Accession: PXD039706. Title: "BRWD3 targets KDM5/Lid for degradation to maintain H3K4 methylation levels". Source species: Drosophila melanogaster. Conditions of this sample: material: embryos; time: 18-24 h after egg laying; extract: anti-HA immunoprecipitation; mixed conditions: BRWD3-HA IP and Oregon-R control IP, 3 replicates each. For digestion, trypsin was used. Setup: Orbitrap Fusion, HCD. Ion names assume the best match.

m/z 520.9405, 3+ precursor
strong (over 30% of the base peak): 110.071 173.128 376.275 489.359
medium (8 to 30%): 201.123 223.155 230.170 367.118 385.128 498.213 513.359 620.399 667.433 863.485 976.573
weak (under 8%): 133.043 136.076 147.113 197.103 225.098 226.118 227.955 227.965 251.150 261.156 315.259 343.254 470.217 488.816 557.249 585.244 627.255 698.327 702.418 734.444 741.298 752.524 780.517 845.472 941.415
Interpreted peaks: 110.071 H immonium, 133.043 C(cam) immonium, 173.128 a2, 197.103 SH-CO internal, 201.123 b2, 223.155 HI-CO internal, 225.098 SH internal, 230.170 tag ion, 251.150 HI internal, 367.118 C(cam)SH-H2O internal, 376.275 y1, 385.128 C(cam)SH internal, 489.359 y2, 498.213 C(cam)SHI internal, 557.249 a5, 585.244 b5, 620.399 y3, 698.327 b6, 734.444 y4, 845.472 y5-H2O, 863.485 y5, 941.415 b8, 976.573 y6
Putative IDs:
1) TVC(cam)SHIENMIK(tmt) (very strong)
Mods: carbamidomethylation on C3 and a TMT 6/10/11-plex tag on K11; Theoretical neutral mass: 1559.8003 Da; Precursor mass error: -0.4 ppm; Bond coverage: 7 of 10; From protein: Large ribosomal subunit protein uL6 (RpL9, P50882); Observed mass: 1559.800 Da; Order not fixed by the main ion series: T1-V2, C3-H5